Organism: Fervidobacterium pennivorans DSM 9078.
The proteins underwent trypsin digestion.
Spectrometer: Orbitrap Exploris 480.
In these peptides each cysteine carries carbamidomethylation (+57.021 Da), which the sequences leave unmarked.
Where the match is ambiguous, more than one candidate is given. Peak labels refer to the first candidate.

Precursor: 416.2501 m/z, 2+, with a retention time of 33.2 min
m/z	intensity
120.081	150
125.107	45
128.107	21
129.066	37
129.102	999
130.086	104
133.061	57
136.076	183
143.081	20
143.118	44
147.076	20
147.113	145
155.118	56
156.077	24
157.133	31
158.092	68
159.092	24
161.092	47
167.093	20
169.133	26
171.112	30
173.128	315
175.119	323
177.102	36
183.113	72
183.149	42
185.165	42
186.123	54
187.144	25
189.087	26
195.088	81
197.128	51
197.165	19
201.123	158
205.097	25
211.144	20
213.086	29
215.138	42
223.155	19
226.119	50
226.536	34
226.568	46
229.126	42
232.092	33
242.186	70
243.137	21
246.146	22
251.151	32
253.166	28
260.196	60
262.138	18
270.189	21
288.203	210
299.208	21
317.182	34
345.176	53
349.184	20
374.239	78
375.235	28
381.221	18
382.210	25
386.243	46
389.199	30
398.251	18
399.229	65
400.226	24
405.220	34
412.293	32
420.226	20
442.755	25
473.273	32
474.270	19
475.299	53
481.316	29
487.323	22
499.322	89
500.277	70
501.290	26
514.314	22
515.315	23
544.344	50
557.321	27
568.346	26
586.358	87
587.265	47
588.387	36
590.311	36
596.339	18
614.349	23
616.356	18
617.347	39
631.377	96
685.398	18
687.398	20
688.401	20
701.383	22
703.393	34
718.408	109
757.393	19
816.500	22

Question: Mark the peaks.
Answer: 133.061 (y1), 173.128 (a2), 183.113 (b2-H2O), 201.123 (b2), 232.092 (int SSG), 246.146 (y2), 299.208 (int GLK), 317.182 (a4), 345.176 (b4), 374.239 (y3), 412.293 (int GLKI), 487.323 (y4), 544.344 (y5), 568.346 (b6-H2O), 586.358 (b6), 614.349 (y6-NH3), 631.377 (y6), 701.383 (y7-NH3), 718.408 (y7)

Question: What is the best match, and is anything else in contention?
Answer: LSSGLKIN
Match probability: 99%

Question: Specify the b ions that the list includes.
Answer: b2, b4 and b6.

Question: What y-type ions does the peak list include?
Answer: y1, y2, y3, y4, y5, y6 and y7.

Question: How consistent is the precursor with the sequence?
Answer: Theory gives m/z 416.2504; the error is then -0.6 ppm.